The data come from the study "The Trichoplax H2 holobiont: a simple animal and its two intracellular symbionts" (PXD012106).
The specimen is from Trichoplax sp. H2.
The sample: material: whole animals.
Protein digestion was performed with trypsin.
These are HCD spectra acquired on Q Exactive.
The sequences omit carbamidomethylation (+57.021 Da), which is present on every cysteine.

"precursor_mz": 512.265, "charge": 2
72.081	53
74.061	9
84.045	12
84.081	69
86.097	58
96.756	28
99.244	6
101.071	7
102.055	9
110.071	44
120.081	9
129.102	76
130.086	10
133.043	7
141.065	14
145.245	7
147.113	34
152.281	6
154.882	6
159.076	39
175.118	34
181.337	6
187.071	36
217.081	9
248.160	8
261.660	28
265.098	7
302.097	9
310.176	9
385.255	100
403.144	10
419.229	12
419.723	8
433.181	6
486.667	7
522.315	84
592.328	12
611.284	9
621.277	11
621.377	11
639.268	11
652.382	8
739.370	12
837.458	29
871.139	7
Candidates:
#1 GEDTVHPLR, probability 0.99
Chemical formula: C43H70N14O15 | Calculated mass: 1022.5145 Da | Bond coverage: 6 of 8 | Measured neutral mass: 1022.515 Da
Annotated peaks:
72.081  imm V
74.061  imm T
84.045  imm E-18
86.097  imm L/I
102.055  imm E
110.071  imm H
159.076  a(2)
175.118  y(1)
187.071  b(2)
217.081  internal-DT
261.660  y(4)^2+
302.097  b(3)
385.255  y(3)
403.144  b(4)
419.229  y(7)^2+
522.315  y(4)
621.377  y(5)
639.268  b(6)
837.458  y(7)